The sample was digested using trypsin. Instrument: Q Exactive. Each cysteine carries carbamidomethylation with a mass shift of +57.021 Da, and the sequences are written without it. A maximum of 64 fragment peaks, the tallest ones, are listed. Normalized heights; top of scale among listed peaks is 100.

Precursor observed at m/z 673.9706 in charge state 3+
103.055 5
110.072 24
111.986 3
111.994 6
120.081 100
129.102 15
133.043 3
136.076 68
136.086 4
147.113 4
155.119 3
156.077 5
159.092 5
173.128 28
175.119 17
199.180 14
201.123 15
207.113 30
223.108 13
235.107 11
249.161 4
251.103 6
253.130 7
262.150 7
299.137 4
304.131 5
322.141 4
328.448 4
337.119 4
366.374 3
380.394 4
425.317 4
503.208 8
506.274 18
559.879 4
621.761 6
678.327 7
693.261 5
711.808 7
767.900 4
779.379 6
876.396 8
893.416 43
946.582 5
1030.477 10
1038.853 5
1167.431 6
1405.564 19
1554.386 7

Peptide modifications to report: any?
No, none.

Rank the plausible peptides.
1) LSFSYYDNHNTGDMISR (99%)

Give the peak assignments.
110.072 [imm(H)], 120.081 [imm(F)], 136.076 [imm(Y)], 173.128 [a2], 175.119 [y1], 201.123 [b2], 207.113 [SF-CO internal], 223.108 [SY-CO internal], 235.107 [SF internal], 251.103 [SY internal], 262.150 [y2], 304.131 [SFS-H2O internal], 322.141 [SFS internal], 506.274 [y4], 621.761 [y11-NH3 2+], 678.327 [y6], 711.808 [y12 2+], 779.379 [y7], 876.396 [y8-NH3], 893.416 [y8], 1030.477 [y9], 1405.564 [y12-NH3]

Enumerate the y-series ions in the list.
y1, y2, y4, y6, y7, y8, y9 and y12.

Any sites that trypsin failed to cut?
No site was missed.

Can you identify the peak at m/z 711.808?
At m/z 711.808 the ion is y12 2+, which denotes the last 12 residues (YDNHNTGDMISR), charge 2+.

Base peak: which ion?
Ion imm(F) is the peak at m/z 120.081: the immonium ion of phenylalanine.